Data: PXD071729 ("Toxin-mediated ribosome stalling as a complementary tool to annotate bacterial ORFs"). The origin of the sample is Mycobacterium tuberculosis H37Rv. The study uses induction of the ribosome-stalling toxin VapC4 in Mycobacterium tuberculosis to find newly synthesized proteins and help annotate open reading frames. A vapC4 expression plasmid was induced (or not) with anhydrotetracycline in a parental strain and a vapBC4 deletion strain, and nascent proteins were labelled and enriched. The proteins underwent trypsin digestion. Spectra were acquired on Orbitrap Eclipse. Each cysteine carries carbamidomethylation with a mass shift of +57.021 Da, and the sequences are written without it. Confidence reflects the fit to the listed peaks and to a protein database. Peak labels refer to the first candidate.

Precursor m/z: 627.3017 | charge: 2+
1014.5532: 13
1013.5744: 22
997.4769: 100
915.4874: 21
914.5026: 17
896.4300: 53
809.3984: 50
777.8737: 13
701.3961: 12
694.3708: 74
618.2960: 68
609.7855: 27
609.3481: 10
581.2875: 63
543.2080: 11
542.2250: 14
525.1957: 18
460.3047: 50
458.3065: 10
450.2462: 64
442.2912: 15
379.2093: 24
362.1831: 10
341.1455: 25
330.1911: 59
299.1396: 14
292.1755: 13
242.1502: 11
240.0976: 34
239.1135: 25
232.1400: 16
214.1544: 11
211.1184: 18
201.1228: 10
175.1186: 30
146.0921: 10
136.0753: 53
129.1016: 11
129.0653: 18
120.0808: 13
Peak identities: 175.1186: y1 | 232.1400: y2 | 379.2093: y3 | 450.2462: y4 | 581.2875: y5 | 694.3708: y6 | 809.3984: y7 | 896.4300: y8 | 997.4769: y9 | 362.1831: y3-NH3 | 239.1135: b2-H2O | 240.0976: b2-NH3 | 341.1455: b3-NH3 | 542.2250: b5-H2O | 543.2080: b5-NH3 | 618.2960: prec-H2O++ | 120.0808: immonium F
Putative peptide: QQTSDLMAFGR, probability 0.99
Calculated mass: 1252.5870 Da
Error: +1.5 ppm
Cleavages seen: 9 of 10
Organism: Mycobacterium tuberculosis
Order not shown by the fragments: none